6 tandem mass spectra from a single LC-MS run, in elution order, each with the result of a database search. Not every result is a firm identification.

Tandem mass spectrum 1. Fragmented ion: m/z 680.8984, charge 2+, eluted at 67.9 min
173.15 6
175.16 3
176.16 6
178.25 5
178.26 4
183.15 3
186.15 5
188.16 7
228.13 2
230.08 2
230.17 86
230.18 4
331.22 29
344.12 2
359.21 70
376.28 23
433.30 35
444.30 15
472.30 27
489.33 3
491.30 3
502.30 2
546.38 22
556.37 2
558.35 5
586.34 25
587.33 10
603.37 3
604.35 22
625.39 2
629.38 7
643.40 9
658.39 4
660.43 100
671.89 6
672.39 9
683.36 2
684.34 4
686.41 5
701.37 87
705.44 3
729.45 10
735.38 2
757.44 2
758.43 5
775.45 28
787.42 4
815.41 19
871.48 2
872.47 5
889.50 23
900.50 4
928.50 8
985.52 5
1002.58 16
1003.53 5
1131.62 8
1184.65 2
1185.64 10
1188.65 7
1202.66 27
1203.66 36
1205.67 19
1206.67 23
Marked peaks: 376.28 is y1; 433.30 is y2; 546.38 is y3; 660.43 is y4; 775.45 is y5; 889.50 is y6; 1002.58 is y7; 359.21 is b1; 472.30 is b2; 586.34 is b3; 701.37 is b4; 815.41 is b5; 928.50 is b6; 985.52 is b7; 643.40 is y4-NH3; 758.43 is y5-NH3; 872.47 is y6-NH3; 683.36 is b4-H2O; 684.34 is b4-NH3; 331.22 is a1; 444.30 is a2; 558.35 is a3; 787.42 is a5; 900.50 is a6; 671.89 is parent-H2O++; 672.39 is parent-NH3++; 228.13 is int(IN); 230.08 is int(NN(+0.98)); 344.12 is int(NN(+0.98)N); 230.17 is intact tag
Shortlist:
- (+229.16)-EINN(+0.98)NLGK(+229.16), probability 0.99
Modified residues: a TMT 6/10/11-plex tag on the N-terminus, deamidation on N4 and a TMT 6/10/11-plex tag on K8 | Intensity explained: 72% | Bonds covered: 7 of 7 | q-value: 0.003 | Protein: Asp23/Gls24 family envelope stress response protein (Dhaf_3838, B8FS66) | Position in protein: 4-11 | Measured neutral mass: 1359.782 Da | Order not fixed by the main ion series: none

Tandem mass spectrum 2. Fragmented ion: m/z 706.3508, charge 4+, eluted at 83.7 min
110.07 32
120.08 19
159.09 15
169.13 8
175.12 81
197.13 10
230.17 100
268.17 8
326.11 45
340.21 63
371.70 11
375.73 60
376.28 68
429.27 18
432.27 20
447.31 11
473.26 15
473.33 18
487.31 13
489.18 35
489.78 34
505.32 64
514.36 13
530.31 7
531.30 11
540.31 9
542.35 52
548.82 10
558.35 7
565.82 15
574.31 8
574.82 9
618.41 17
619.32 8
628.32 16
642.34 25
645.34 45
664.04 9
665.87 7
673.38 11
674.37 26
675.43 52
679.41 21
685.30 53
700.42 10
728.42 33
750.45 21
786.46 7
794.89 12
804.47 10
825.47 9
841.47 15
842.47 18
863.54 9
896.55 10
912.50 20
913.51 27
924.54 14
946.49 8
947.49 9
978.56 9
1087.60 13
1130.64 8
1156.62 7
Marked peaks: no ion series assigned
Shortlist: no confident match
Measured neutral mass: 2821.374 Da

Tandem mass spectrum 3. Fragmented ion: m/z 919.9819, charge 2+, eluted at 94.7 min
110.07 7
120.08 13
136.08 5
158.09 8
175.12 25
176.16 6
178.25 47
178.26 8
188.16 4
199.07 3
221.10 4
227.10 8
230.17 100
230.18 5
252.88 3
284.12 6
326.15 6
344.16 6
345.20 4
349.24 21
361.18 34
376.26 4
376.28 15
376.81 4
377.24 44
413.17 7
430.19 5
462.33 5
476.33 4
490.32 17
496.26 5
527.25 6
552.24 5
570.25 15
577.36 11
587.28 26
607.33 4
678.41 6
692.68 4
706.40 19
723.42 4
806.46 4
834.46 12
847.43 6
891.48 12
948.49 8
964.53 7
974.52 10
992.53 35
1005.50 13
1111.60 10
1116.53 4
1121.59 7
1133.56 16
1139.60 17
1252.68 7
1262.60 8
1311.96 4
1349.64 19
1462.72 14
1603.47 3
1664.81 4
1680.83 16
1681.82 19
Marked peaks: 175.12 is y1; 361.18 is y3; 587.28 is y5; 847.43 is y7; 948.49 is y8; 1005.50 is y9; 1133.56 is y10; 1262.60 is y11; 1349.64 is y12; 1462.72 is y13; 377.24 is b1; 490.32 is b2; 577.36 is b3; 706.40 is b4; 834.46 is b5; 891.48 is b6; 992.53 is b7; 1139.60 is b8; 1252.68 is b9; 158.09 is y1-NH3; 344.16 is y3-NH3; 570.25 is y5-NH3; 1116.53 is y10-NH3; 974.52 is b7-H2O; 1121.59 is b8-H2O; 349.24 is a1; 462.33 is a2; 678.41 is a4; 806.46 is a5; 964.53 is a7; 1111.60 is a8; 227.10 is int(PE); 284.12 is int(PEG); 413.17 is int(PEGE); 120.08 is imm F; 230.17 is intact tag
Shortlist:
- (+229.16)-FLSEQGTFIPEGER, probability 0.99
Modified residues: a TMT 6/10/11-plex tag on the N-terminus | Intensity explained: 74% | Bonds covered: 11 of 13 | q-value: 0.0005 | Protein: Methyltransferase type 12 (Dhaf_4464, B8FVR5) | Position in protein: 194-207 | Measured neutral mass: 1837.949 Da | Order not fixed by the main ion series: P10-E11, G12-E13

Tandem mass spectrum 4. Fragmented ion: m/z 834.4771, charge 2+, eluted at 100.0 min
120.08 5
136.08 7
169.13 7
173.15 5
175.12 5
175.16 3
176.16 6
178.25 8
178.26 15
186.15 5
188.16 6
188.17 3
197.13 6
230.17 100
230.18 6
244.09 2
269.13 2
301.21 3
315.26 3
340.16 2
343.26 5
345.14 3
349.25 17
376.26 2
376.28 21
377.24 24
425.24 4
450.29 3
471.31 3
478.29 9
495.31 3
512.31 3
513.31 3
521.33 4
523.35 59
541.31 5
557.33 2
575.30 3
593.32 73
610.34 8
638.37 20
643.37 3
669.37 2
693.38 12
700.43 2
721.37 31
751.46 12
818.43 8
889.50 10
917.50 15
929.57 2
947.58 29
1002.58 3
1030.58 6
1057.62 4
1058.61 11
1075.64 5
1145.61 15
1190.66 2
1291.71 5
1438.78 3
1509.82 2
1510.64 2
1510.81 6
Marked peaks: 376.28 is y1; 523.35 is y2; 638.37 is y3; 751.46 is y4; 947.58 is y6; 1075.64 is y7; 1190.66 is y8; 1291.71 is y9; 377.24 is b1; 478.29 is b2; 593.32 is b3; 721.37 is b4; 818.43 is b5; 917.50 is b6; 1030.58 is b7; 1145.61 is b8; 929.57 is y6-H2O; 1057.62 is y7-H2O; 1058.61 is y7-NH3; 575.30 is b3-H2O; 349.25 is a1; 450.29 is a2; 693.38 is a4; 889.50 is a6; 1002.58 is a7; 169.13 is int(PV-CO); 197.13 is int(PV); 244.09 is int(DQ); 345.14 is int(TDQ); 425.24 is int(PVID); 120.08 is imm F; 230.17 is intact tag
Shortlist:
- (+229.16)-FTDQPVIDFK(+229.16), probability 0.99
Modified residues: a TMT 6/10/11-plex tag on the N-terminus and a TMT 6/10/11-plex tag on K10 | Intensity explained: 79% | Bonds covered: 9 of 9 | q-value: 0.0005 | Protein: Glutamate-1-semialdehyde 2,1-aminomutase (hemL, B8G2L6) | Position in protein: 363-372 | Measured neutral mass: 1666.940 Da | Order not fixed by the main ion series: none

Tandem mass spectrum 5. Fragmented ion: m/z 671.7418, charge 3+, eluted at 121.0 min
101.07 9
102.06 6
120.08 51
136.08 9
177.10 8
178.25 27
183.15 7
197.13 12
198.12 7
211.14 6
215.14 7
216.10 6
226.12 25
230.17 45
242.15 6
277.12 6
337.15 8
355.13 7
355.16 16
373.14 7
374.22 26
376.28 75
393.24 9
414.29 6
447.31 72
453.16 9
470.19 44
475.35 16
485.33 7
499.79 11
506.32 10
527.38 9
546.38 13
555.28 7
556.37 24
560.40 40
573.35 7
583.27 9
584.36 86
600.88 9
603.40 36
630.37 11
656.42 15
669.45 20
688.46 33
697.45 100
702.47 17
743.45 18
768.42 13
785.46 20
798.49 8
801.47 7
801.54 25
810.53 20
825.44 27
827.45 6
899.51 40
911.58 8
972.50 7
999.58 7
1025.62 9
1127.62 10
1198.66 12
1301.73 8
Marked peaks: 376.28 is y1; 475.35 is y2; 546.38 is y3; 603.40 is y4; 702.47 is y5; 414.29 is b2; 527.38 is b3; 656.42 is b4; 785.46 is b5; 899.51 is b6; 1127.62 is b8; 1198.66 is b9; 355.13 is int(EEN-H2O); 373.14 is int(EEN); 102.06 is imm E; 230.17 is intact tag
Shortlist:
- (+229.16)-LALEENVEAIVGAVK(+229.16), probability 0.99
Modified residues: a TMT 6/10/11-plex tag on the N-terminus and a TMT 6/10/11-plex tag on K15 | Intensity explained: 27% | Bonds covered: 12 of 14 | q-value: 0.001 | Protein: Cell shape-determining protein MreB (mreB, B8FZ06) | Position in protein: 249-263 | Measured neutral mass: 2012.204 Da | Order not fixed by the main ion series: L1-A2, V7-E8

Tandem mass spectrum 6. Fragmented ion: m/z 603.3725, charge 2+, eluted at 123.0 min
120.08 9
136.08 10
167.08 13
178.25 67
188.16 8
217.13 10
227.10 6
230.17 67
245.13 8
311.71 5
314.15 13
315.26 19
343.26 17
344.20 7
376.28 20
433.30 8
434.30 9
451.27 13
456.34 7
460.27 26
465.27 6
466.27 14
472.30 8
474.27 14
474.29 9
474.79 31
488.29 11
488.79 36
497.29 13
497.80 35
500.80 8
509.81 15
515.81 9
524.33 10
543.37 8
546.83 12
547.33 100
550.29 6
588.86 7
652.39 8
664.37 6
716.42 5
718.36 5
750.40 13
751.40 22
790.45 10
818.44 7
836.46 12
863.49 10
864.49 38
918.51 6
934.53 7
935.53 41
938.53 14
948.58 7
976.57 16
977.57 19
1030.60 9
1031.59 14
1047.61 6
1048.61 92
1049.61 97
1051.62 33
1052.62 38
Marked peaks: 376.28 is y1; 433.30 is y2; 750.40 is y5; 863.49 is y6; 343.26 is b1; 456.34 is b2; 716.42 is b4; 315.26 is a1; 230.17 is intact tag
Shortlist:
- (+229.16)-LLPM(+31.99)GGK(+229.16), probability 0.40
Measured neutral mass: 1204.730 Da

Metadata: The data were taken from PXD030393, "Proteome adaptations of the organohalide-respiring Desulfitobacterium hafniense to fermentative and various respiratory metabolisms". The sample was sourced from Desulfitobacterium hafniense DCB-2. Sample details: strain: DCB-2; material: cells; extract: OFF-Gel peptide fraction; fraction: 01. Protease for the digest: trypsin. Run on Orbitrap Fusion Lumos, fragmented with HCD.